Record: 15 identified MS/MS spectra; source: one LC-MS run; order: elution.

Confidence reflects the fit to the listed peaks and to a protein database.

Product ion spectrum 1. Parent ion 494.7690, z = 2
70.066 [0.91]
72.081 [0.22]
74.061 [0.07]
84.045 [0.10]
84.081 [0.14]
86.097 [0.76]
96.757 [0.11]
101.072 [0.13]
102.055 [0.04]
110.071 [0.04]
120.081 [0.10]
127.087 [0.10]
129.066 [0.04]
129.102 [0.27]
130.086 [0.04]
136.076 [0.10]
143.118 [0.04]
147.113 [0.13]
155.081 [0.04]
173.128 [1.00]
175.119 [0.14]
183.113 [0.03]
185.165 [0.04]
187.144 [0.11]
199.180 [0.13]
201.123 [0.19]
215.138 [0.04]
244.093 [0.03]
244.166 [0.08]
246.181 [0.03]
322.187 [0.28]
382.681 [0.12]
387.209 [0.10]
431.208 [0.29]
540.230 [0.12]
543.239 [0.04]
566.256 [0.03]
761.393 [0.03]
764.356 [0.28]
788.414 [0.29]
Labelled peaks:
y1	147.113
y2	246.181
y7	788.414
b2	201.123
y1-H2O	129.102
y1-NH3	130.086
b2-H2O	183.113
a1	74.061
a2	173.128
int EN	244.093
immonium V	72.081
immonium E-H2O	84.045
immonium K-NH3	84.081
immonium L/I	86.097
immonium E	102.055
Call: TVGLENEVK
Certainty: 0.90
Mods: none
Elemental formula: C42H73N11O16
Calculated mass: 987.5237 Da
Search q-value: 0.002

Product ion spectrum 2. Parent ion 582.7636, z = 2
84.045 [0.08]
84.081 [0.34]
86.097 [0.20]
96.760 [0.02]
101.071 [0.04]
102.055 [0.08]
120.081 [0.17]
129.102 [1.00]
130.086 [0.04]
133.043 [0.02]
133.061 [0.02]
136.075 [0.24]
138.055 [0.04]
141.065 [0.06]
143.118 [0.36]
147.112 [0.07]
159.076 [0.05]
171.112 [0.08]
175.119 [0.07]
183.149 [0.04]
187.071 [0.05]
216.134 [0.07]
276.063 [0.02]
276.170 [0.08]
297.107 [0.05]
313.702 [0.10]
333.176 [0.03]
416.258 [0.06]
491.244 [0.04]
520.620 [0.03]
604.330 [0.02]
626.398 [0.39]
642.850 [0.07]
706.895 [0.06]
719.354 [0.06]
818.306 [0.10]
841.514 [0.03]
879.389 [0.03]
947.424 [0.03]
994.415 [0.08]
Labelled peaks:
y1	147.112
y3	333.176
y5	491.244
y6	604.330
y7	719.354
y8	879.389
y9	994.415
b2	171.112
y1-H2O	129.102
y1-NH3	130.086
a2	143.118
immonium E-H2O	84.045
immonium K-NH3	84.081
immonium L/I	86.097
immonium E	102.055
immonium C(cam)	133.043
Call: GIDC[Carbamidomethyl]DISAGEK
Certainty: 0.99
Mods: carbamidomethylation on C4
Elemental formula: C46H77N13O20S
Calculated mass: 1163.5129 Da
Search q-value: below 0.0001

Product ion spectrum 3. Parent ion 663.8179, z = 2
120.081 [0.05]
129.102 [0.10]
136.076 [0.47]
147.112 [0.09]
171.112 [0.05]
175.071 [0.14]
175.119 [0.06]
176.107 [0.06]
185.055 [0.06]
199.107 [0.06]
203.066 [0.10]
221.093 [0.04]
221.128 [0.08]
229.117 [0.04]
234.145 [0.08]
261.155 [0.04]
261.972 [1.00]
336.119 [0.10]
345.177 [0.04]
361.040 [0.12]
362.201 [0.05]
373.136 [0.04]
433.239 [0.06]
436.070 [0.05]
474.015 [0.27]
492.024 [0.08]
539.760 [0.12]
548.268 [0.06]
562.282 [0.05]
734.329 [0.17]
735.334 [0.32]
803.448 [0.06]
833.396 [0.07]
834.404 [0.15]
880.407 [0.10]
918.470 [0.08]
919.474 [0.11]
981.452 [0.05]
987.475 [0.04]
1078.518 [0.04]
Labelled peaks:
y1	147.112
y9	880.407
y10	981.452
y11	1078.518
y11++	539.760
y1-H2O	129.102
a2	221.128
immonium F	120.081
Call: FTPTSSGPNSFGK
Certainty: 0.90
Mods: none
Elemental formula: C59H87N15O20
Calculated mass: 1325.6252 Da
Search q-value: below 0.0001

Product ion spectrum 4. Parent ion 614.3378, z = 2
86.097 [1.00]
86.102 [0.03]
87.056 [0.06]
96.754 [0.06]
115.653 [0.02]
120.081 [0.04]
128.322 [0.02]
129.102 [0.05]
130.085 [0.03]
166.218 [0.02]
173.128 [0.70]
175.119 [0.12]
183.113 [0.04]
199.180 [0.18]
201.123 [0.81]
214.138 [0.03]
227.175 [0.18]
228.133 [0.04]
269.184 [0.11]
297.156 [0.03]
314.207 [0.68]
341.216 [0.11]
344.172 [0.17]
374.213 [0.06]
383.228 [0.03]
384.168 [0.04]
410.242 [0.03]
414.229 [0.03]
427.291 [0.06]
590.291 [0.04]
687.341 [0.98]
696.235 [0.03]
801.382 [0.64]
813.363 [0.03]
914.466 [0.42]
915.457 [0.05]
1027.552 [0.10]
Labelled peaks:
y1	175.119
y3	374.213
y5	590.291
y6	687.341
y6++	344.172
y7	801.382
y8	914.466
y9	1027.552
b2	201.123
b3	314.207
b4	427.291
b2-H2O	183.113
a2	173.128
int II-CO	199.180
int II	227.175
int LN	228.133
int ILN	341.216
immonium L/I	86.097
immonium N	87.056
Call: SIILNPSEAQR
Certainty: 0.99
Mods: none
Elemental formula: C52H90N16O18
Calculated mass: 1226.6619 Da
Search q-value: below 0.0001

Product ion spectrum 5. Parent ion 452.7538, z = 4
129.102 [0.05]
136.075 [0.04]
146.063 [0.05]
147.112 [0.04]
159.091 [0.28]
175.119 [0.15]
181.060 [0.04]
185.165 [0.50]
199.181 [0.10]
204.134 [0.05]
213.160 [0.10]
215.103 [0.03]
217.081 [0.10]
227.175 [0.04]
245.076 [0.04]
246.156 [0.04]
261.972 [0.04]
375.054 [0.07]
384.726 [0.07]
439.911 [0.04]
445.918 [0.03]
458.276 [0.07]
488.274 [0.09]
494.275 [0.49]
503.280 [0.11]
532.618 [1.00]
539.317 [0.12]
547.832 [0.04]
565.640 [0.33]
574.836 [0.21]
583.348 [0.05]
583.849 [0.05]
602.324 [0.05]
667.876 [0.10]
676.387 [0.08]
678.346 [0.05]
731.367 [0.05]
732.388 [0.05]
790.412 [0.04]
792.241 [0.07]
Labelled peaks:
y1	175.119
y4	458.276
y7++	384.726
y10++	547.832
y11++	583.348
y12++	676.387
y13+++	494.275
y14+++	532.618
y15+++	565.640
b2	213.160
y10-NH3++	539.317
y11-NH3++	574.836
y12-NH3++	667.876
a2	185.165
int VD	215.103
int DE-CO	217.081
int DE	245.076
immonium W	159.091
y11++ iso1	583.849
Call: IVDEWAGLRPGRPSVR
Certainty: 0.99
Mods: none
Elemental formula: C80H130N26O22
Calculated mass: 1806.9853 Da
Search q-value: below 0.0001

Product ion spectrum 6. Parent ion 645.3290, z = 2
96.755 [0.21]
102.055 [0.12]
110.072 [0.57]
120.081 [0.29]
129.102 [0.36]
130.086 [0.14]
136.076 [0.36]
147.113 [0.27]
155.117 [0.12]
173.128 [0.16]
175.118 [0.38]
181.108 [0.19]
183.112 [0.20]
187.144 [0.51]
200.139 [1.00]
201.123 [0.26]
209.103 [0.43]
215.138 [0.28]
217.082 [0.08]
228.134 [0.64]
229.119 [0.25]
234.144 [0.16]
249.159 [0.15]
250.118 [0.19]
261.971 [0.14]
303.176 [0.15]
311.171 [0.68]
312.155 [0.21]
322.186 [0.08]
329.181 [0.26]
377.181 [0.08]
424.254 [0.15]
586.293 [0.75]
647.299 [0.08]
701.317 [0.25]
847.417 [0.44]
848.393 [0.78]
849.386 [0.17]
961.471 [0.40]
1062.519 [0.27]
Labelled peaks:
y1	175.118
y5	647.299
y7	847.417
b2	229.119
b3-H2O	312.155
a2	201.123
immonium E	102.055
Call: IDTISIEEVDR
Certainty: 0.90
Mods: none
Elemental formula: C54H92N14O22
Calculated mass: 1288.6511 Da
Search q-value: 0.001

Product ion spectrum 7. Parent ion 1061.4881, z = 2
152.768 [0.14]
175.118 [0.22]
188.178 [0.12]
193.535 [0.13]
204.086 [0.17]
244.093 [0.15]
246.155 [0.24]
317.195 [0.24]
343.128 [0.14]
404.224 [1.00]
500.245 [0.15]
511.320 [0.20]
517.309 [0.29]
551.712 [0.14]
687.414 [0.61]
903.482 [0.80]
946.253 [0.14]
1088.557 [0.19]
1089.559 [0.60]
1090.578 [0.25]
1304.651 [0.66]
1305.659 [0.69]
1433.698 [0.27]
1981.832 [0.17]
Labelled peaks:
y1	175.118
y2	246.155
y3	317.195
y4	404.224
y5	517.309
y7	687.414
y9	903.482
y10	1089.559
y12	1304.651
y13	1433.698
b3	244.093
y12 iso1	1305.659
Call: GGESTQEESQWSEGLISAAR
Certainty: 0.99
Mods: none
Elemental formula: C87H136N26O36
Calculated mass: 2120.9611 Da
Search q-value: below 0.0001

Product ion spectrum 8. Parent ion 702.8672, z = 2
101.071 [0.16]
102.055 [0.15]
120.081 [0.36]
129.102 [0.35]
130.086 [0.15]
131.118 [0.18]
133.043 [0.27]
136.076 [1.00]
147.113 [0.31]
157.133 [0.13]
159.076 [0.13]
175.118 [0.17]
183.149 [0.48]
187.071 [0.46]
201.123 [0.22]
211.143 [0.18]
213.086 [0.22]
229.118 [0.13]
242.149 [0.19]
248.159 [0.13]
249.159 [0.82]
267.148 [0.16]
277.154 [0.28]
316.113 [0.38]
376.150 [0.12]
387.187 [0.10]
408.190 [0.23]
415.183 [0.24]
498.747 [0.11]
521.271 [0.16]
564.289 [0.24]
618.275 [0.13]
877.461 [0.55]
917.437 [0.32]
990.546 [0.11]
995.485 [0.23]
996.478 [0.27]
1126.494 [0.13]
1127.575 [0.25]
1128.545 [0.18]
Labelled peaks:
y1	147.113
y7	877.461
y8	990.546
b2	187.071
b3	316.113
b4	415.183
b8	917.437
y1-H2O	129.102
y1-NH3	130.086
a2	159.076
a4	387.187
int PYEEV	618.275
immonium E	102.055
immonium Y	136.076
Call: GEEVIPYEEVIK
Certainty: 0.99
Mods: none
Elemental formula: C64H101N13O22
Calculated mass: 1403.7184 Da
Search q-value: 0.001

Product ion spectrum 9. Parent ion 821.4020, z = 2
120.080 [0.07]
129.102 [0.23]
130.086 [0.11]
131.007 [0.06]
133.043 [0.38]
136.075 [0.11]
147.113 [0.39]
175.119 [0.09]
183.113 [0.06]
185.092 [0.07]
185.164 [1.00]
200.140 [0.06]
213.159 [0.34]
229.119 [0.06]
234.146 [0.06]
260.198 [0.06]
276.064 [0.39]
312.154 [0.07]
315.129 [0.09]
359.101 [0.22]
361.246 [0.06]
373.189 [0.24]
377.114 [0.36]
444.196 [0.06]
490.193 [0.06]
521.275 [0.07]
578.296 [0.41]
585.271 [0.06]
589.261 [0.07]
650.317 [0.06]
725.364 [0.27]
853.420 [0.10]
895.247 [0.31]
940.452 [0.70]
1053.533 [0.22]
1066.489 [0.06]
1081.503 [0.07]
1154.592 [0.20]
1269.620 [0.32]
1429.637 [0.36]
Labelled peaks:
y1	147.113
y2	260.198
y3	361.246
y4	521.275
y5	578.296
y6	725.364
y7	853.420
y8	940.452
y9	1053.533
y10	1154.592
y11	1269.620
y12	1429.637
b2	213.159
b3	373.189
b5	589.261
y1-H2O	129.102
y1-NH3	130.086
a2	185.164
int C[Carbamidomethyl]D	276.064
int C[Carbamidomethyl]DT-H2O	359.101
int C[Carbamidomethyl]DT	377.114
int C[Carbamidomethyl]DTL	490.193
immonium F	120.080
immonium C(cam)	133.043
Call: LVC[Carbamidomethyl]DTLSQFGC[Carbamidomethyl]TLK
Certainty: 0.99
Mods: carbamidomethylation on C3 and carbamidomethylation on C11
Elemental formula: C70H116N18O23S2
Calculated mass: 1640.7902 Da
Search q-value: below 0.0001

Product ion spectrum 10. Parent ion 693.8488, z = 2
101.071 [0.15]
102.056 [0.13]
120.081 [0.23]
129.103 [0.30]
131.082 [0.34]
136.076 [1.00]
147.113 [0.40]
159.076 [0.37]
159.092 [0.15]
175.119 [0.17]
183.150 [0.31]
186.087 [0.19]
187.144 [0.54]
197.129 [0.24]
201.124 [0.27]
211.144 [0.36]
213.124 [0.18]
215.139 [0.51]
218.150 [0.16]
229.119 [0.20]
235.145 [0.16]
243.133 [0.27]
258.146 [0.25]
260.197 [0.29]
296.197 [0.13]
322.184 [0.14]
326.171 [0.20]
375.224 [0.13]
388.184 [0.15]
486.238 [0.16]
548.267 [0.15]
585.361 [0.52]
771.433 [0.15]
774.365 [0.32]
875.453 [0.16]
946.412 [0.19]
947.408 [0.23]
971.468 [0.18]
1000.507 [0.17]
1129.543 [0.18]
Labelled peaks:
y1	147.113
y2	260.197
y3	375.224
y5	585.361
y6	771.433
y8	1000.507
y9	1129.543
b2	159.076
b3	258.146
y1-H2O	129.103
a2	131.082
int PLD	326.171
immonium E	102.056
immonium W	159.092
Call: SAVENDWPLDIK
Certainty: 0.99
Mods: none
Elemental formula: C62H95N15O21
Calculated mass: 1385.6827 Da
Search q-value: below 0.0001

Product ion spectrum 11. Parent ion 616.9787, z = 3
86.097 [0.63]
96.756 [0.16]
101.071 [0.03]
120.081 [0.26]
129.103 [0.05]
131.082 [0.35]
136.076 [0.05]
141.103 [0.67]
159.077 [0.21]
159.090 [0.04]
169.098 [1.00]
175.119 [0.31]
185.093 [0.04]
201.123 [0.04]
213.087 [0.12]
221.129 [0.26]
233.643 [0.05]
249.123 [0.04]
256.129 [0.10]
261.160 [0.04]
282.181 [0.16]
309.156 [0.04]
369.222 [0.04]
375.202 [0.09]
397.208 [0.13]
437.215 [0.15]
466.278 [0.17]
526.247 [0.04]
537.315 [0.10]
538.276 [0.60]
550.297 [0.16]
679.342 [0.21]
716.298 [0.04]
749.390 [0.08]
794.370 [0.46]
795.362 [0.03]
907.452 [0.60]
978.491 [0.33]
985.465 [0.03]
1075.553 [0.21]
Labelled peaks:
y1	175.119
y3	369.222
y4	466.278
y4++	233.643
y5	537.315
y7	749.390
y7++	375.202
b2	159.077
a2	131.082
int IPDA	397.208
immonium L/I	86.097
Call: ASIPMVDTGDIPDAPPPR
Certainty: 0.90
Mods: none
Elemental formula: C80H129N21O27S
Calculated mass: 1847.9087 Da
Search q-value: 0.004
Probable co-eluting peptide: SAPALDELFDR, charge 2, m/z 617.31; its peaks: b3 256.129, y3 437.215, y4 550.297, y5 679.342, y6 794.370, y7 907.452, y8 978.491

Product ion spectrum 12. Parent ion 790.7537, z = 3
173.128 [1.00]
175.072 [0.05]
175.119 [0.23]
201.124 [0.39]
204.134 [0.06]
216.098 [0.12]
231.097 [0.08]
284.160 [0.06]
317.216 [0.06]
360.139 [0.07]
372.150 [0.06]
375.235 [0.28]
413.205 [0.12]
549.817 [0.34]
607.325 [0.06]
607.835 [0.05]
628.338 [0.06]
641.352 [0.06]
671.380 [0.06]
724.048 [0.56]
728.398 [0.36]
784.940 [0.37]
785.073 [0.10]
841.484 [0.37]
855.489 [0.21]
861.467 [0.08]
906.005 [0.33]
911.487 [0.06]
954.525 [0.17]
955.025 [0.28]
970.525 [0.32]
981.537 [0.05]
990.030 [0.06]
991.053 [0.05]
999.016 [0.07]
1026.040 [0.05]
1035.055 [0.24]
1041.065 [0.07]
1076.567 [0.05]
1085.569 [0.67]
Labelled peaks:
y1	175.119
y3	375.235
y9++	549.817
y10++	607.325
y11++	671.380
y12++	728.398
y13++	784.940
y14++	841.484
y15++	906.005
y16++	970.525
y17++	1035.055
y18++	1085.569
y18+++	724.048
b2	201.124
y17-H2O++	1026.040
y18-H2O++	1076.567
b3-H2O	284.160
b4-H2O	413.205
a2	173.128
parent-NH3+++	785.073
int TE	231.097
int TEE	360.139
Call: SITEEELLNKDIIRPEDVTR
Certainty: 0.99
Mods: none
Elemental formula: C101H172N28O37
Calculated mass: 2369.2438 Da
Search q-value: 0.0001

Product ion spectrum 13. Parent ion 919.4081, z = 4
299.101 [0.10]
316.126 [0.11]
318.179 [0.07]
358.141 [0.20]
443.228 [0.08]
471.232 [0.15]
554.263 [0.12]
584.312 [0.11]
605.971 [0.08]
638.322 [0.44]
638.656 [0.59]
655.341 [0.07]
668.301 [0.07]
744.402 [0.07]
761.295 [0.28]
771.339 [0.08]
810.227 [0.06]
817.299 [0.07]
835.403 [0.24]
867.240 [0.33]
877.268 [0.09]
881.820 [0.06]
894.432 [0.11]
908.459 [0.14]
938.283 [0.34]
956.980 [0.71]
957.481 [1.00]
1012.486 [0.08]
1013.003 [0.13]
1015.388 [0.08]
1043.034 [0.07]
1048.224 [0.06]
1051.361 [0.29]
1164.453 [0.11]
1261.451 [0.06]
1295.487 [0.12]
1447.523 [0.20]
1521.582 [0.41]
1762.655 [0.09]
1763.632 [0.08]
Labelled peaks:
y6	744.402
y15++	908.459
y15+++	605.971
y16++	956.980
y16+++	638.322
b6	771.339
b8	1015.388
b10	1261.451
b12	1447.523
b13++	817.299
b14	1762.655
b14++	881.820
y17-H2O++	1012.486
y17-NH3++	1013.003
int PPMID	554.263
int PPMIDN	668.301
y16+++ iso1	638.656
y16++ iso1	957.481
Call: KPEDWDDEMDGEWEPPMIDNPEFKGEWKPK
Certainty: 0.90
Mods: none
Elemental formula: C165H232N38O54S2
Calculated mass: 3673.6018 Da
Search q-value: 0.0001

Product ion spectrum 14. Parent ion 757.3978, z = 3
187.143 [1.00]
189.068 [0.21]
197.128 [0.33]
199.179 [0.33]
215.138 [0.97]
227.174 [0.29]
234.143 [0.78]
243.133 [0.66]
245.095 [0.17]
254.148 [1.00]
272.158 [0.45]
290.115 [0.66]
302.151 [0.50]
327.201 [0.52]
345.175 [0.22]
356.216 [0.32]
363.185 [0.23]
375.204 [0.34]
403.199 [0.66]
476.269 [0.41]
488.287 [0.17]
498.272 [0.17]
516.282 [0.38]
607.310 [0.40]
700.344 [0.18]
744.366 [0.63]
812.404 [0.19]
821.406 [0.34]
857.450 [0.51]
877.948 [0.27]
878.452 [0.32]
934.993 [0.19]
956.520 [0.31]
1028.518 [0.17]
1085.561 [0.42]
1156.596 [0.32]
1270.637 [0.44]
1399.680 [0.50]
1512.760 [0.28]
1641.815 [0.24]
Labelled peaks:
y2	234.143
y3	363.185
y4	476.269
y5	607.310
y6	744.366
y7	857.450
y8	956.520
y9	1085.561
y10	1156.596
y11	1270.637
y12	1399.680
y12++	700.344
y13	1512.760
y14	1641.815
y14++	821.406
y15++	877.948
y18++	1028.518
b2	215.138
b3	272.158
b4	403.199
b5	516.282
y3-H2O	345.175
y14-H2O++	812.404
b2-H2O	197.128
b3-H2O	254.148
b5-H2O	498.272
a2	187.143
a4	375.204
a5	488.287
int GM	189.068
int LL-CO	199.179
int LL	227.174
int LE	243.133
int TGM	290.115
int GML	302.151
int LLE	356.216
y15++ iso1	878.452
Call: ITGMLLEIENAEVLHMLESK
Certainty: 0.99
Mods: none
Elemental formula: C99H168N24O32S2
Calculated mass: 2269.1698 Da
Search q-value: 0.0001

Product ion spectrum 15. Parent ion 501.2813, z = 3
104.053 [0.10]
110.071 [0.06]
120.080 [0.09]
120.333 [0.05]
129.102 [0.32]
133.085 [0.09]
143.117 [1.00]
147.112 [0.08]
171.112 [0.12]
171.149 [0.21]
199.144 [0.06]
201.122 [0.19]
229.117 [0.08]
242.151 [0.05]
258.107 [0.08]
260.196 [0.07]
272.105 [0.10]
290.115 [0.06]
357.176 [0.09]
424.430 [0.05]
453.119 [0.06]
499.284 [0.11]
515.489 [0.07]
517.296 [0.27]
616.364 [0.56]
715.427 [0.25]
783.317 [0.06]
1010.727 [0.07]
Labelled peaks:
y1	147.112
y2	260.196
y4	517.296
y5	616.364
y6	715.427
b2	171.112
y1-H2O	129.102
y4-H2O	499.284
a2	143.117
int VV-CO	171.149
int VV	199.144
int VE-CO	201.122
int VE	229.117
int QL	242.151
int EQ	258.107
int MSA-H2O	272.105
int MSA	290.115
int VEQ	357.176
immonium M	104.053
Call: GIMSAVEVVVEQLK
Certainty: 0.90
Mods: none
Elemental formula: C66H116N16O21S
Calculated mass: 1500.8222 Da
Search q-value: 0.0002

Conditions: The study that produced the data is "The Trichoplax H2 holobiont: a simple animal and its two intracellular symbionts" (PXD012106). This one is from Trichoplax sp. H2. Proteins were cut into peptides with trypsin. Recorded with HCD fragmentation (instrument: Q Exactive).